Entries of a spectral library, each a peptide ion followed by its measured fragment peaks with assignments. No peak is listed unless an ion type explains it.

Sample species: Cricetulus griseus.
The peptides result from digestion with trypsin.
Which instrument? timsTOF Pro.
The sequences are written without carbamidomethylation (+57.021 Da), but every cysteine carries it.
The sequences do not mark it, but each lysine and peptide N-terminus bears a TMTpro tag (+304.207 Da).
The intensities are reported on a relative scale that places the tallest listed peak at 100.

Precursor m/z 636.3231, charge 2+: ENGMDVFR
120.079 86 imm. F
421.256 34 y3+
434.260 4 b1+
536.282 6 y4+
548.305 4 b2+
605.326 20 b3+
724.358 5 y6+
821.359 8 y7-NH3+
838.388 22 y7+
851.387 54 b5+
950.460 5 b6+
1271.640 100 precursor+
Conf.: 99%

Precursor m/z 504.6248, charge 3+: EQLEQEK
305.215 20 intact tag
406.263 20 a1+
434.256 100 b1+
534.319 31 a2+
562.313 82 b2+
580.359 22 y2+
647.403 10 a3+
675.396 34 b3+
691.394 10 y3-NH3+
804.438 3 b4+
819.444 4 y4-H2O+
Conf.: 95%